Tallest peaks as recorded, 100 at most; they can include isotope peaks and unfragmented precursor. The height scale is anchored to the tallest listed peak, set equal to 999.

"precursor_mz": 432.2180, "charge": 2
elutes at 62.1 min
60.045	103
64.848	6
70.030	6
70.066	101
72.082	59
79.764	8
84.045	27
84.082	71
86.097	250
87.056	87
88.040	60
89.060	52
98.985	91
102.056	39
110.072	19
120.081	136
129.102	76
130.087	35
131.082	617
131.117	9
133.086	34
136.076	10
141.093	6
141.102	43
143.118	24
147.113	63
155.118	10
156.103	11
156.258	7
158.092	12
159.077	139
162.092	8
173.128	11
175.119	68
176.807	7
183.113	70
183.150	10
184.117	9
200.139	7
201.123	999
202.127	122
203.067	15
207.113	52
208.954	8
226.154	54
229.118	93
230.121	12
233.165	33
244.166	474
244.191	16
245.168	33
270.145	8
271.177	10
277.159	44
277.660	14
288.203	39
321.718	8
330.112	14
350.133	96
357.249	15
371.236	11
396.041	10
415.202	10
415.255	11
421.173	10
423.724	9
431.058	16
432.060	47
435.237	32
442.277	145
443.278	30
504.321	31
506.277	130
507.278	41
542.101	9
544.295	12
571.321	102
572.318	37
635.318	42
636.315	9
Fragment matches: 84.045 immonium E-H2O, 86.097 immonium L/I, 88.040 a1, 102.056 immonium E, 158.092 y1-NH3, 175.119 y1, 201.123 a2, 202.127 a2 iso1, 229.118 b2, 230.121 b2 iso1, 271.177 y2-NH3, 288.203 y2, 435.237 y3, 442.277 y4-CH4SO, 443.278 y4-CH4SO iso1, 506.277 y4, 507.278 y4 iso1, 571.321 y5-CH4SO, 635.318 y5
Top candidate: DLEAM[Oxidation]LR (prob. 99%)
Chemical formula: C35H62N10O13S
Calculated mass: 862.4219 Da
Intensity explained: 42%
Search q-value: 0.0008
Protein match: ATP synthase subunit alpha (atpA, P55987)
Protein positions: 485-491
Species: Helicobacter pylori
Neutral mass: 862.421 Da
Order not shown by the fragments: D1-L2

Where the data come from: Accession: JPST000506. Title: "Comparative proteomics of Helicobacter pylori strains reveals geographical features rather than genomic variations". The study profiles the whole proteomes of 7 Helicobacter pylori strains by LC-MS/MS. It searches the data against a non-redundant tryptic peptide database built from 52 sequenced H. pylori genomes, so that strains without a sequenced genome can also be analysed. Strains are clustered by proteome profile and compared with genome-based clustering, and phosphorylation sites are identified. Conditions of this sample: organism: Helicobacter pylori. The sample was digested using trypsin.